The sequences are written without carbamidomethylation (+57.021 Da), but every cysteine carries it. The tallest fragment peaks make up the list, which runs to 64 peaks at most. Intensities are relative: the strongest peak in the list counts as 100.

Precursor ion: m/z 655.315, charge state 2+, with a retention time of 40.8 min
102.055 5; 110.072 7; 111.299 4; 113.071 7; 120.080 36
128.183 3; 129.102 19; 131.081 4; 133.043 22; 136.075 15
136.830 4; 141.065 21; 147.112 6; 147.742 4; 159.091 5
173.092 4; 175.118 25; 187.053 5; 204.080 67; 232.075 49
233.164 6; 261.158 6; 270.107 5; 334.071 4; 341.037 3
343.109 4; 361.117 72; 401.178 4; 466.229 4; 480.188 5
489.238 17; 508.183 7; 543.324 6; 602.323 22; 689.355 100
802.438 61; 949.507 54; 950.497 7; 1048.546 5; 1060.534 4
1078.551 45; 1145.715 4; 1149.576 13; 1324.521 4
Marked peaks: 175.118 (y(1) +R); 489.238 (y(4) +ANE); 602.323 (y(5) +L); 689.355 (y(6) +S); 802.438 (y(7) +L); 949.507 (y(8) +F); 1078.551 (y(9) +E); 1149.576 (y(10) +A); 232.075 (b(2) +CA); 361.117 (b(3) +E); 508.183 (b(4) +F); 401.178 (y(3)-17); 1060.534 (y(9)-18); 343.109 (b(3)-18); 133.043 (a(1)); 204.080 (a(2)); 480.188 (a(4)); 233.164 (internal FL-28); 261.158 (internal FL); 102.055 (imm(E)); 120.080 (imm(F))
Call: CAEFLSLANER (confidence 0.99)
Modifications: only the fixed ones | Molecular formula: C55H88N16O19S | Intensity explained: 81% | Bond coverage: 8 of 10 | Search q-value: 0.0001 | Neutral mass: 1308.615 Da

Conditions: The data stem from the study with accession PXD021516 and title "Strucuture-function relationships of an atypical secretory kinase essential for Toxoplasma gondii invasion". Material from Toxoplasma gondii GT1 was analysed. The peptides result from digestion with trypsin. Spectra were acquired on Q Exactive Plus.